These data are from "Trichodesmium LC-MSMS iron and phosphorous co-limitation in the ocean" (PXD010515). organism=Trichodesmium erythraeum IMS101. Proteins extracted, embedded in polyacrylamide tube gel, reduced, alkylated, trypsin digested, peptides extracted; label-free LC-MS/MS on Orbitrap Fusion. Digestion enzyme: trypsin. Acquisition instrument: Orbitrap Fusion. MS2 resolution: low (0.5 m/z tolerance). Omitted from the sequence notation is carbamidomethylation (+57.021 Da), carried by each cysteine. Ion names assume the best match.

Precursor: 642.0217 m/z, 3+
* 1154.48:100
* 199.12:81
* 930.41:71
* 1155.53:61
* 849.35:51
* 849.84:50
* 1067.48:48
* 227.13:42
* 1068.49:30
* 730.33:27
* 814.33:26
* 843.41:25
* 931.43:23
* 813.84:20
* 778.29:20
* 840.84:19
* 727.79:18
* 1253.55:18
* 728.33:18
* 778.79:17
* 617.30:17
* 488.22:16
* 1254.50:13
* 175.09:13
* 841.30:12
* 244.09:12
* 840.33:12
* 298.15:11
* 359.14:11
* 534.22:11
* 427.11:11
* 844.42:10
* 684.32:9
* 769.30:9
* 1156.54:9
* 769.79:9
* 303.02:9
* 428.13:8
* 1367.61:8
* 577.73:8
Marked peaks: y_1 +R (175.09) | y_3 +AL (359.14) | y_4 +E (488.22) | y_5 +E (617.30) | y_6 +L (730.33) | y_7 +L (843.41) | y_8 +S (930.41) | y_9 +H (1067.48) | y_9++ (534.22) | y_10 +S (1154.48) | y_10++ (577.73) | y_11 +V (1253.55) | y_12 +N (1367.61) | y_12++ (684.32) | y_13++ +S (727.79) | y_14++ +T (778.29) | y_15++ +A (814.33) | y_16++ +A (849.35) | b_2 +IL (227.13) | b_3 +A (298.15) | y_14-H2O++ (769.30) | a_2 (199.12) | y_16-H2O++ or b_9-NH3 (840.33) | y_7 iso1 (844.42) | y_8 iso1 (931.43) | y_9 iso1 (1068.49) | y_10 iso1 (1155.53) | y_11 iso1 (1254.50)
Candidate: ILAATSNVSHSLLEEALR
Confidence: very strong, 99%
Modifications: none | Elemental formula: C83H142N24O28 | Calculated monoisotopic mass: 1923.0425 Da | Protein's organism: Trichodesmium erythraeum | Residues the ladder does not order: A16-L17